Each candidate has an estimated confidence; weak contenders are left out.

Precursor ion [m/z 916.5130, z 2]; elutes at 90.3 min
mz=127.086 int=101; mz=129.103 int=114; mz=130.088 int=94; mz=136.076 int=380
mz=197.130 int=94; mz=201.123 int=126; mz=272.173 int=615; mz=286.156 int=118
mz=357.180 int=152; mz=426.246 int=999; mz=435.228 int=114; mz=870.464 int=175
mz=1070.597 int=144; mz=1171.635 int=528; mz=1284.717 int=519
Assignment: ITYGLLTTVTETLPPGR
Estimated confidence: probable, 90%
Modified residues: none
Molecular formula: C83H138N20O26
Mass error: +1.3 ppm
Bond coverage: 6 of 16
Order taken from the database: I1-G4, T8-V9, T10-L13, P14-R17
Ion assignments: 136.076 -> imm(Y) | 197.130 -> b2-H2O | 201.123 -> internal-TV | 426.246 -> y4 | 435.228 -> b4 | 870.464 -> y8 | 1070.597 -> y10 | 1171.635 -> y11 | 1284.717 -> y12

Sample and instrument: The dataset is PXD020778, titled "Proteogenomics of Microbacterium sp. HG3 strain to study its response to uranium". This sample is of Microbacterium sp. origin. Sample conditions: strain: HG3. Protease for the digest: trypsin. Instrument of acquisition: Q Exactive HF.